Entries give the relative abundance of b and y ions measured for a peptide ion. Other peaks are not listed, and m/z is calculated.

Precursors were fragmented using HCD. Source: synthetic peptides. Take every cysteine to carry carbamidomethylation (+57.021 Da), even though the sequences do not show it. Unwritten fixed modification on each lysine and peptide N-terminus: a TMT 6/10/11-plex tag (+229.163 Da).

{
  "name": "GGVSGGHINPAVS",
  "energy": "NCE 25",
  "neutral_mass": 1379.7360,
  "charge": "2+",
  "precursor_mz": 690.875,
  "mz_values": [638.354, 588.820, 504.775, 373.208, 1008.542, 391.211, 894.500, 553.301, 781.415, 447.753, 487.251, 644.357, 205.118, 737.394],
  "intensity_values": [1000, 840, 720, 310, 250, 160, 160, 140, 110, 100, 100, 40, 20, 10],
  "assignment": ["b(12)^2+", "b(11)^2+", "b(9)^2+", "y(4)", "b(9)", "b(7)^2+", "b(8)", "b(10)^2+", "b(7)", "b(8)^2+", "y(5)", "b(6)", "y(2)", "y(7)"]
}

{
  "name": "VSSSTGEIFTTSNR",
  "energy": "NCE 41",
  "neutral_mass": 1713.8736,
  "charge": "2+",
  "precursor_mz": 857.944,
  "mz_values": [877.446, 175.119, 329.239, 748.404, 416.271, 990.531, 590.335, 503.303, 838.442, 691.382, 1386.650, 376.194, 289.162, 477.242, 578.289, 725.358, 1024.506, 1137.599, 1125.553, 1212.585, 1299.618, 1540.769, 967.484, 1238.647],
  "intensity_values": [1000, 530, 500, 300, 240, 220, 190, 170, 170, 150, 130, 120, 110, 110, 110, 90, 70, 60, 50, 50, 50, 50, 30, 20],
  "assignment": ["b(7)", "y(1)", "b(1)", "b(6)", "b(2)", "b(8)", "b(4)", "b(3)", "y(7)", "b(5)", "y(13)", "y(3)", "y(2)", "y(4)", "y(5)", "y(6)", "y(9)", "b(9)", "y(10)", "y(11)", "y(12)", "b(13)", "y(8)", "b(10)"]
}

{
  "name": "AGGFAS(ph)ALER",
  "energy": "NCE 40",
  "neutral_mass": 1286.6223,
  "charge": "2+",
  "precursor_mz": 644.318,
  "mz_values": [175.119, 301.207, 562.319, 488.283, 358.229, 415.250, 633.356, 304.162, 417.246],
  "intensity_values": [1000, 410, 270, 260, 200, 150, 110, 100, 40],
  "assignment": ["y(1)", "b(1)", "b(4)", "y(4)", "b(2)", "b(3)", "b(5)", "y(2)", "y(3)"]
}

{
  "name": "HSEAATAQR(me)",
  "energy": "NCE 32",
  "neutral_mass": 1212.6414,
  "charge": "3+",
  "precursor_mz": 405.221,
  "mz_values": [489.278, 292.156, 327.674, 367.229, 560.315, 388.230, 631.352, 583.304, 227.634, 454.261, 654.341, 189.135, 317.193, 184.118, 725.378, 363.193, 760.395, 245.143],
  "intensity_values": [1000, 790, 740, 670, 650, 590, 470, 420, 310, 310, 310, 290, 280, 220, 140, 110, 60, 50],
  "assignment": ["y(4)", "b(3)^2+", "b(4)^2+", "b(1)", "y(5)", "y(3)", "y(6)", "b(3)", "b(2)^2+", "b(2)", "b(4)", "y(1)", "y(2)", "b(1)^2+", "b(5)", "b(5)^2+", "y(7)", "y(4)^2+"]
}

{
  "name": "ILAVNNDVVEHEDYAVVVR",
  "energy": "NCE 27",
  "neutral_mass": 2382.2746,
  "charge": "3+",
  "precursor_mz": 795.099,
  "mz_values": [544.280, 969.557, 626.444, 658.336, 707.870, 717.401, 781.922, 821.452, 839.436, 950.494, 1087.553, 1216.596],
  "intensity_values": [1000, 667, 333, 333, 333, 333, 333, 333, 333, 333, 333, 333],
  "assignment": ["y(9)^2+", "b(7)", "b(4)", "y(11)^2+", "y(12)^2+", "b(11)^2+", "b(12)^2+", "y(7)", "b(13)^2+", "y(8)", "y(9)", "y(10)"]
}

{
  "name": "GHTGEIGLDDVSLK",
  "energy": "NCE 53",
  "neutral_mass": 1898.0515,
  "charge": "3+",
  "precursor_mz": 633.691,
  "mz_values": [424.251, 376.276, 356.185, 291.664, 287.192, 212.629, 263.153, 711.362, 576.392, 582.320, 489.360, 525.298, 441.238, 675.460, 881.468, 412.727, 790.487, 824.446, 905.514],
  "intensity_values": [1000, 800, 630, 590, 570, 540, 390, 390, 380, 330, 250, 180, 50, 50, 40, 30, 20, 20, 10],
  "assignment": ["b(2)", "y(1)", "b(5)^2+", "b(4)^2+", "b(1)", "b(2)^2+", "b(3)^2+", "b(5)", "y(3)", "b(4)", "y(2)", "b(3)", "b(7)^2+", "y(4)", "b(7)", "b(6)^2+", "y(5)", "b(6)", "y(6)"]
}

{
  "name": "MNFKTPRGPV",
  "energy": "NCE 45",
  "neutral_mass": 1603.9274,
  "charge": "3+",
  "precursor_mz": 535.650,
  "mz_values": [215.139, 490.294, 475.254, 540.817, 525.314, 361.211, 622.322, 272.160, 622.869, 626.362, 589.344, 565.848, 492.314, 118.086, 428.262, 1177.680],
  "intensity_values": [1000, 930, 780, 770, 560, 520, 250, 230, 220, 200, 160, 90, 60, 50, 50, 30],
  "assignment": ["y(2)", "b(4)^2+", "b(2)", "b(5)^2+", "y(5)", "b(1)", "b(3)", "y(3)", "y(9)^2+", "y(6)", "b(6)^2+", "y(8)^2+", "y(7)^2+", "y(1)", "y(4)", "b(6)"]
}

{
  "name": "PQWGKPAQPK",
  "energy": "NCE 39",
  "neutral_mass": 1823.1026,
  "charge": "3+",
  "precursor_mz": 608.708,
  "mz_values": [473.328, 528.324, 769.477, 376.276, 455.282, 676.398, 612.369, 592.382, 685.421, 601.387, 641.361, 698.382, 563.871, 672.424, 1055.640, 301.197, 327.223, 385.242, 749.451, 237.168, 1183.756, 1351.789],
  "intensity_values": [1000, 430, 400, 250, 220, 220, 150, 130, 130, 120, 100, 70, 50, 40, 40, 20, 20, 20, 20, 10, 10, 10],
  "assignment": ["y(2)", "b(5)^2+", "y(5)", "y(1)", "b(2)", "b(8)^2+", "b(7)^2+", "y(7)^2+", "y(8)^2+", "y(3)", "b(3)", "b(4)", "y(6)^2+", "y(4)", "b(5)", "y(3)^2+", "b(1)", "y(5)^2+", "y(9)^2+", "y(2)^2+", "y(7)", "b(8)"]
}

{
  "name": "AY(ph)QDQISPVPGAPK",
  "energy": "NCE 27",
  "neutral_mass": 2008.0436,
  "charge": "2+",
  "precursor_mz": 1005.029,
  "mz_values": [698.440, 473.328, 1311.618, 1028.465, 787.323, 894.561, 981.593, 1536.730, 1115.497, 1222.736, 544.366, 915.381, 376.276, 301.207, 601.387, 672.296, 1094.677, 544.237, 797.508, 1465.693, 1337.763],
  "intensity_values": [1000, 630, 400, 240, 210, 200, 200, 120, 80, 80, 60, 60, 40, 30, 30, 30, 30, 20, 20, 20, 10],
  "assignment": ["y(5)", "y(2)", "b(9)", "b(6)", "b(4)", "y(7)", "y(8)", "b(12)", "b(7)", "y(10)", "y(3)", "b(5)", "y(1)", "b(1)", "y(4)", "b(3)", "y(9)", "b(2)", "y(6)", "b(11)", "y(11)"]
}

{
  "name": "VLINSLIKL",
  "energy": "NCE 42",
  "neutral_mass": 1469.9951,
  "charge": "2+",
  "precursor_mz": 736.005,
  "mz_values": [329.239, 442.323, 489.360, 555.407, 756.482, 669.450, 869.566, 602.444, 916.603, 982.650, 802.560, 1029.687, 1142.771, 670.458, 715.528],
  "intensity_values": [1000, 850, 540, 330, 310, 290, 280, 270, 230, 150, 140, 140, 130, 120, 100],
  "assignment": ["b(1)", "b(2)", "y(2)", "b(3)", "b(5)", "b(4)", "b(6)", "y(3)", "y(6)", "b(7)", "y(5)", "y(7)", "y(8)", "b(8)^2+", "y(4)"]
}

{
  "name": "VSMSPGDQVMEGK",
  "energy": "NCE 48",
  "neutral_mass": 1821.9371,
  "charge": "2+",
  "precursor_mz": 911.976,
  "mz_values": [416.271, 329.239, 433.297, 547.311, 634.343, 376.276, 903.444, 693.380, 562.340, 788.417, 792.449, 1031.503],
  "intensity_values": [1000, 790, 370, 310, 250, 170, 150, 130, 120, 30, 30, 30],
  "assignment": ["b(2)", "b(1)", "y(2)", "b(3)", "b(4)", "y(1)", "b(7)", "y(4)", "y(3)", "b(6)", "y(5)", "b(8)"]
}

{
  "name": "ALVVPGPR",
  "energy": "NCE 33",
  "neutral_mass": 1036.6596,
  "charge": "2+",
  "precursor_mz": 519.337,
  "mz_values": [612.428, 513.360, 301.207, 426.246, 414.291, 737.467, 624.383, 175.119, 525.314, 766.502, 272.172, 329.193],
  "intensity_values": [1000, 800, 410, 350, 320, 240, 200, 180, 160, 160, 50, 20],
  "assignment": ["b(4)", "b(3)", "b(1)", "y(4)", "b(2)", "y(7)", "y(6)", "y(1)", "y(5)", "b(6)", "y(2)", "y(3)"]
}

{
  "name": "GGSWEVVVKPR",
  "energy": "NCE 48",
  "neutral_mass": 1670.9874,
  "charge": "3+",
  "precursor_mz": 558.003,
  "mz_values": [746.367, 431.245, 617.324, 272.172, 175.119, 845.435, 827.566, 728.498, 344.213, 287.192, 926.635, 944.504, 1055.677, 629.430, 463.821, 528.342, 364.753, 664.898, 1241.757, 414.287, 1043.572],
  "intensity_values": [1000, 760, 730, 560, 430, 370, 280, 220, 210, 170, 140, 130, 130, 120, 110, 80, 40, 40, 40, 30, 30],
  "assignment": ["b(5)", "b(3)", "b(4)", "y(2)", "y(1)", "b(6)", "y(5)", "y(4)", "b(2)", "b(1)", "y(6)", "b(7)", "y(7)", "y(3)", "y(6)^2+", "y(7)^2+", "y(4)^2+", "y(9)^2+", "y(8)", "y(5)^2+", "b(8)"]
}

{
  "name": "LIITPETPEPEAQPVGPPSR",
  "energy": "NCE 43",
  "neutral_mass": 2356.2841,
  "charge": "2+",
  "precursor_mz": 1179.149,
  "mz_values": [343.254, 456.338, 569.422, 1134.590, 908.495, 670.470, 709.399, 456.257, 513.278, 1360.686, 175.119, 1687.829, 896.565, 359.204, 837.458, 997.613, 1461.733, 1263.633],
  "intensity_values": [1000, 780, 310, 170, 140, 130, 130, 100, 80, 80, 50, 40, 30, 20, 20, 20, 20, 10],
  "assignment": ["b(1)", "b(2)", "b(3)", "y(11)", "y(9)", "b(4)", "y(7)", "y(4)", "y(5)", "y(13)", "y(1)", "y(16)", "b(6)", "y(3)", "y(8)", "b(7)", "y(14)", "y(12)"]
}